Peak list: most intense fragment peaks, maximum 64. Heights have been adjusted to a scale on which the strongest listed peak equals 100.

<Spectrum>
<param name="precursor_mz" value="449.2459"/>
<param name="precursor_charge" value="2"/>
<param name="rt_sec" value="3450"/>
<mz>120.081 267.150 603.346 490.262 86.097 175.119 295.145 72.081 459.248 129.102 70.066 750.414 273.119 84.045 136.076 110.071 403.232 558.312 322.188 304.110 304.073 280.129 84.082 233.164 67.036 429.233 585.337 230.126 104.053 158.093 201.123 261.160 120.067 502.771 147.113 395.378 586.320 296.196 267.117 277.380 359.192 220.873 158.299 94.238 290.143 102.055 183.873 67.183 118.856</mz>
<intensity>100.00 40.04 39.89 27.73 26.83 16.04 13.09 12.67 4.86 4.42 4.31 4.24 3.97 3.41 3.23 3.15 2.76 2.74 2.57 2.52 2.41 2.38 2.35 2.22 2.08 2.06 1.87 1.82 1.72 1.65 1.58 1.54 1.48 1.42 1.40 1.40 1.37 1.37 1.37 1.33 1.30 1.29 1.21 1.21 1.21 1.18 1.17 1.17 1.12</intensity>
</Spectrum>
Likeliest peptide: FFLSIDR [almost certain, 99%]
Modified residues: none
Molecular formula: C43H64N10O11
Theoretical neutral mass: 896.4756 Da
Share of listed intensity explained: 79%
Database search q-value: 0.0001
Order not shown by the fragments: none
Marked peaks: 175.119: y1, 290.143: y2, 403.232: y3, 490.262: y4, 603.346: y5, 750.414: y6, 295.145: b2, 158.093: y1-NH3, 273.119: y2-NH3, 585.337: y5-H2O, 586.320: y5-NH3, 267.150: a2, 201.123: LS internal, 233.164: FL-CO internal, 261.160: FL internal, 429.233: LSID internal, 86.097: L/I immonium, 120.081: F immonium

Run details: Derived from Maribacter sp. MAR_2009_72. The sample: strain: MAR_2009_72 (DSM 29384); material: cells; medium: HaHa_100V with 0.3 g/L casamino acids; treatment: galactose; dose: 2 g/L; time: harvest at OD600 0.25. Proteolysis was carried out with trypsin. Measured on Q Exactive HF (HCD).